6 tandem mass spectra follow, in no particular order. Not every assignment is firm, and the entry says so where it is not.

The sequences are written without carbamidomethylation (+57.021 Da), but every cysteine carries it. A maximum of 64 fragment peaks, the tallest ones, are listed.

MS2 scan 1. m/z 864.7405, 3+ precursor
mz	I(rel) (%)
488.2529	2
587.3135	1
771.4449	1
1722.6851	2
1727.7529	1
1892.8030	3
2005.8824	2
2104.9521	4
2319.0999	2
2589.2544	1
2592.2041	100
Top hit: ICK(+86.04)VLAVNQENEHLM(+15.99)EDYER (40%)
Peak annotations:
b3 488.2529
b4 587.3135
b6 771.4449
y13 1722.6851
y15 1892.8030
y16 2005.8824
y17 2104.9521
y18 2319.0999
precursor 2592.2041

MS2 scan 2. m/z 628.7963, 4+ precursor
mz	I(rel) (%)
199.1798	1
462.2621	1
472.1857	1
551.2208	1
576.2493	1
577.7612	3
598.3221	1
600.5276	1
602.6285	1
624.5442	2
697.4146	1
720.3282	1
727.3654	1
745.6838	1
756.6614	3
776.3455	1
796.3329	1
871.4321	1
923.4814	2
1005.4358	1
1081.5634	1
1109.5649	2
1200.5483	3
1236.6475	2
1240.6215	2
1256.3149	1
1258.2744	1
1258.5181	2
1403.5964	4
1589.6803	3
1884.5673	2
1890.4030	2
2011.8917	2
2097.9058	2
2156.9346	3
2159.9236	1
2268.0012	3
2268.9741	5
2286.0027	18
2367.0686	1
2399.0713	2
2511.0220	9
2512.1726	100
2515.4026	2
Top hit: LIQFHFHWGSSDGQ(+0.98)GSEHTVNK (80%)
Peak annotations:
a2 199.1798
y16+++ 576.2493
y11-H2O++ 577.7612
y5 598.3221
precursor-NH3++++ 624.5442
y6 727.3654
y8 871.4321
b7 923.4814
a8 1081.5634
b8 1109.5649
y14 1403.5964
y15 1589.6803
y20-H2O 2268.0012
y20-NH3 2268.9741
y20 2286.0027
y21 2399.0713

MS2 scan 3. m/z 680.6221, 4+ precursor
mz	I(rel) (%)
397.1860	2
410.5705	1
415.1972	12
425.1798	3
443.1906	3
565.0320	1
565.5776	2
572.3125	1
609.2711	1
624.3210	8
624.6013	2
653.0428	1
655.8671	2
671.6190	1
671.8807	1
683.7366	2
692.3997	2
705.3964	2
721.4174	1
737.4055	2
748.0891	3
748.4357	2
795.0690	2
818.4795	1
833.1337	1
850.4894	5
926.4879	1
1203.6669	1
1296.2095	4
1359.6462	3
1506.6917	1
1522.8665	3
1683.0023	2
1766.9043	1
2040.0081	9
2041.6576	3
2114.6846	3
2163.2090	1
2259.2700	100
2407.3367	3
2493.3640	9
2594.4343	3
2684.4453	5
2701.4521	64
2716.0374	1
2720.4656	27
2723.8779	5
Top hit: EPSFPDVQHGVLIHK(+86.04)VILGSPAHR (35%)
Peak annotations:
b4-H2O 443.1906
y6 624.3210
y19+++ 721.4174
y7 737.4055
y8 850.4894
b16-H2O++ 926.4879
y21++ 1203.6669
y15 1683.0023
y20 2259.2700
y22 2493.3640

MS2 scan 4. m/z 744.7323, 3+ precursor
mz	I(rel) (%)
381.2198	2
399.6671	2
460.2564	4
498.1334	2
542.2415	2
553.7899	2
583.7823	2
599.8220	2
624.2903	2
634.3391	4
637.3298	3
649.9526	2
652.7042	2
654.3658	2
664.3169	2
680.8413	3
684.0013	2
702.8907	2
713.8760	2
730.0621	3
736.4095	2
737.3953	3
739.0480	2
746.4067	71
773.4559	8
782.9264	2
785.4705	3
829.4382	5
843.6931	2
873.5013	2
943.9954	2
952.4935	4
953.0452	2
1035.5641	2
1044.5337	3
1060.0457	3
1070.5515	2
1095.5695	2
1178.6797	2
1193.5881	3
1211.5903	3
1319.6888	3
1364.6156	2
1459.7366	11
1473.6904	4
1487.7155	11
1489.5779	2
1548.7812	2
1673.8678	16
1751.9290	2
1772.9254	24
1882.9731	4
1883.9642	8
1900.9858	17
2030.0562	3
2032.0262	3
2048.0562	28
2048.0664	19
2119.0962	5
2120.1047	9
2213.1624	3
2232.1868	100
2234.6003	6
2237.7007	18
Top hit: LAFQVK(+86.04)GEHTYSGIIHAFK (90%)
Peak annotations:
b4 460.2564
y16+++ 634.3391
y11++ 637.3298
b11++ 680.8413
precursor-NH3+++ 739.0480
b6 773.4559
y7 785.4705
y9 1035.5641
y18++ 1060.0457
y13 1459.7366
b13-NH3 1487.7155
y14 1673.8678
y15 1772.9254
y16-H2O 1882.9731
y16-NH3 1883.9642
y16 1900.9858
y17-H2O 2030.0562
y17 2048.0562
y18 2119.0962
y18 13C 2120.1047
precursor 2232.1868

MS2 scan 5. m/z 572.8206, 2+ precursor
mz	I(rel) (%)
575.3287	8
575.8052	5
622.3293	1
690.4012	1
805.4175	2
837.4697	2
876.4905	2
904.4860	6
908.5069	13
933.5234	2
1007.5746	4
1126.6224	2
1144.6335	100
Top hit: HVAFLK(+86.04)SEK (30%); alternatively HVAFLKSEK(+86.04) (5%)
Peak annotations, assuming the first:
y5 690.4012
y6 837.4697
y7 908.5069
y8 1007.5746
precursor 1144.6335

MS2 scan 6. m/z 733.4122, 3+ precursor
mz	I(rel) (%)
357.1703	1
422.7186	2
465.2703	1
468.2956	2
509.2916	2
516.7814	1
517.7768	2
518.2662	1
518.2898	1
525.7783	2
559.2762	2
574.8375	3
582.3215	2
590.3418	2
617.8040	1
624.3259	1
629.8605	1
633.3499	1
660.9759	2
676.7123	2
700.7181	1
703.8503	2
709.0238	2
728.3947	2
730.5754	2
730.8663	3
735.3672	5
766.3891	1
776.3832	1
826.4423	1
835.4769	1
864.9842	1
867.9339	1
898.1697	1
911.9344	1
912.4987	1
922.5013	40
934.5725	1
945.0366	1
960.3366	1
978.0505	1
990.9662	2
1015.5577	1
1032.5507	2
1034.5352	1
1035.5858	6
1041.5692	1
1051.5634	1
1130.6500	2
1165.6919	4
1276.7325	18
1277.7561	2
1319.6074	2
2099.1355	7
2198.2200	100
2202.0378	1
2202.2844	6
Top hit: VAGLEHLK(+86.04)TLQPELDALHK (35%)
Peak annotations:
y4 468.2956
b9-H2O++ 509.2916
y9-H2O++ 516.7814
b9++ 518.2898
y9++ 525.7783
b10++ 574.8375
y10++ 582.3215
y11-NH3++ 624.3259
b11-H2O++ 629.8605
y17+++ 676.7123
y14++ 864.9842
y8 922.5013
y9-H2O 1032.5507
b9 1035.5858
y18-NH3++ 1041.5692
b10-H2O 1130.6500
b11 1276.7325
y18 2099.1355
precursor 2198.2200

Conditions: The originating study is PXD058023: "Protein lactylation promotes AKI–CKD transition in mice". The sample derives from Mus musculus. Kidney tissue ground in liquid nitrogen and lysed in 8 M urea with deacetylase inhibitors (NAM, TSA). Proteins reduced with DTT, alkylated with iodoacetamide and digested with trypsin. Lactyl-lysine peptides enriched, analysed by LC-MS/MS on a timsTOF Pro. Protease: trypsin. The experiment used timsTOF Pro as its mass spectrometer. Peaks come from MaxQuant's processed lists, in which most multiply charged fragments are given as 1+.